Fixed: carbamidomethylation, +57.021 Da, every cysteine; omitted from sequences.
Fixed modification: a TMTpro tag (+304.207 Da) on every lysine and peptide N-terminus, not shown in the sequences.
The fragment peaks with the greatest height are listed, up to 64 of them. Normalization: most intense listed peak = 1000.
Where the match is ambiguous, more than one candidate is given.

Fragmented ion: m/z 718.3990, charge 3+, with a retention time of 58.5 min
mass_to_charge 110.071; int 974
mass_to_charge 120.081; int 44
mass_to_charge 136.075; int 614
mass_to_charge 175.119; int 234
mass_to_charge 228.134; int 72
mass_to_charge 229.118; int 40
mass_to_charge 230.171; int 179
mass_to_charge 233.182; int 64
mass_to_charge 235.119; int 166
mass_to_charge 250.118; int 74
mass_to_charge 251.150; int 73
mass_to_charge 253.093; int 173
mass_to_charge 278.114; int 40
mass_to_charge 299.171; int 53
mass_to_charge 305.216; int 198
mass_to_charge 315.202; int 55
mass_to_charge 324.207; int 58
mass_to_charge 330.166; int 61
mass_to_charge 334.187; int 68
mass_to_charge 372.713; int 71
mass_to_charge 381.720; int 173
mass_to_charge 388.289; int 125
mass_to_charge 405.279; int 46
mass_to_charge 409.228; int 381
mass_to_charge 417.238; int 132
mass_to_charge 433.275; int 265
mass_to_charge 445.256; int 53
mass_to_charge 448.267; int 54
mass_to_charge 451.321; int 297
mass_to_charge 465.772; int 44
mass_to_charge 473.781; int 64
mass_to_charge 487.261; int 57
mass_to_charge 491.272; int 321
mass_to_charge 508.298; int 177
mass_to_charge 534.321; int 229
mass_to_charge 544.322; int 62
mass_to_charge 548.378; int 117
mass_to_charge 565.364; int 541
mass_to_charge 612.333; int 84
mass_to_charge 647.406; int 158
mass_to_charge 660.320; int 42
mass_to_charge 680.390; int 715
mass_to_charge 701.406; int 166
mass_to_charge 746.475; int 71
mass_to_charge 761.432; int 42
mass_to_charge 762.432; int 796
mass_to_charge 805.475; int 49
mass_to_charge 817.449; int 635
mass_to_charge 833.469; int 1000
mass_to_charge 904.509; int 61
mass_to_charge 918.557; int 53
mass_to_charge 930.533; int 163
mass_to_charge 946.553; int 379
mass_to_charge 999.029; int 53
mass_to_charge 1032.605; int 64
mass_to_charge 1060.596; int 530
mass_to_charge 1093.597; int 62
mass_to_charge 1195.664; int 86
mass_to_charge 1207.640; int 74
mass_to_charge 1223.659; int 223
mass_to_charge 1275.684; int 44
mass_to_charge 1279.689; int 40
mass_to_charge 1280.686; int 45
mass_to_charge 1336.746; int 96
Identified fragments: 110.071: imm H | 136.075: imm Y | 228.134: internal-LN | 229.118: internal-LD | 250.118: internal-NY-CO | 251.150: internal-LH | 253.093: internal-HD | 278.114: internal-NY | 299.171: internal-ALN | 305.216: tag ion | 330.166: internal-TLD | 405.279: a1 | 409.228: y4²⁺ | 433.275: b1 | 451.321: y1 | 465.772: y5²⁺ | 534.321: b2 | 565.364: y2 | 647.406: b3 | 680.390: y3 | 762.432: b4 | 805.475: a5 | 817.449: y4 | 833.469: b5 | 918.557: a6 | 930.533: y5 | 946.553: b6 | 1032.605: a7 | 1060.596: b7 | 1093.597: y6 | 1195.664: a8 | 1207.640: y7 | 1223.659: b8 | 1336.746: b9
Hits:
  QTLDALNYLHDNK	99%
Molecular formula: C83[13C]14H155N21[15N]4O29; Precursor mass error: -1.0 ppm; Explained intensity: 76%; Protein match: STE20-like serine/threonine-protein kinase (SLK, Q9H2G2); Protein's organism: Homo sapiens

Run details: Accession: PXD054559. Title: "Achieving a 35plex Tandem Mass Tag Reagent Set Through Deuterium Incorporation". The sample under study is from Homo sapiens. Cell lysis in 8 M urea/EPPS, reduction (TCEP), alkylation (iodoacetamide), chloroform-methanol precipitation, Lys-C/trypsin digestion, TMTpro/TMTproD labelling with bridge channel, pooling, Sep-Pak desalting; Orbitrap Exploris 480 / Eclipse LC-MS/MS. Conditions of this sample: material: cells. Peptides were generated by digestion with trypsin. Dissociation method: HCD.